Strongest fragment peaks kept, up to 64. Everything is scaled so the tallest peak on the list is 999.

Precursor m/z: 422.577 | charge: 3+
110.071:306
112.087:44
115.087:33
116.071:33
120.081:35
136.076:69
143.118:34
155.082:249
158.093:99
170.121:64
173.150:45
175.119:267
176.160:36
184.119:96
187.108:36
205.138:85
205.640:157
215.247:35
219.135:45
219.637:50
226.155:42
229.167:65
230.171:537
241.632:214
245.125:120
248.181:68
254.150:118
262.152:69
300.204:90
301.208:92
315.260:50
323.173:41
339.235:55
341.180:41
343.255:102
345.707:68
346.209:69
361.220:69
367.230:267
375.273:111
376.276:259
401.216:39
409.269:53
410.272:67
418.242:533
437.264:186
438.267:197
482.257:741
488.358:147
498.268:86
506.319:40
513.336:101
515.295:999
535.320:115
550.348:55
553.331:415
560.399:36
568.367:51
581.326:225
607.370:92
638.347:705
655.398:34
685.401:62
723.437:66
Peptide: [TMT6plex]-HDVGLPGVSR
Confidence: 0.99
PTMs: a TMT 6/10/11-plex tag on the N-terminus | Protein's organism: Homo sapiens
Ions assigned:
  515.295 y5
  482.257 b2
  638.347 b4
  230.171 intact tag
  418.242 y4
  553.331 a3
  110.071 H immonium
  175.119 y1
  367.230 b1
  155.082 internal PG
  581.326 b3
  241.632 b2^2
  245.125 y2-17
  254.150 internal PGV
  158.093 y1-17
  184.119 b1^2
  498.268 y5-17
  361.220 y3
  262.152 y2
  685.401 y7
  339.235 a1
  112.087 R-17 immonium
  341.180 internal PGVS
  401.216 y4-17
  187.108 internal VS

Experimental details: The sample analysed here came from Homo sapiens. The sample: strain: iPSC line with NKX2-1 GFP and SFTPC tdTomato reporters; material: iPSC-derived alveolar epithelial type 2 cells; genotype: doxycycline-inducible KRAS G12D in AAVS1; extract: whole proteome; tmt mix: doxycycline vs vehicle. Cleaved with trypsin. Run on Q Exactive HF-X. The software merged each recognised isotope cluster into one peak at charge 1.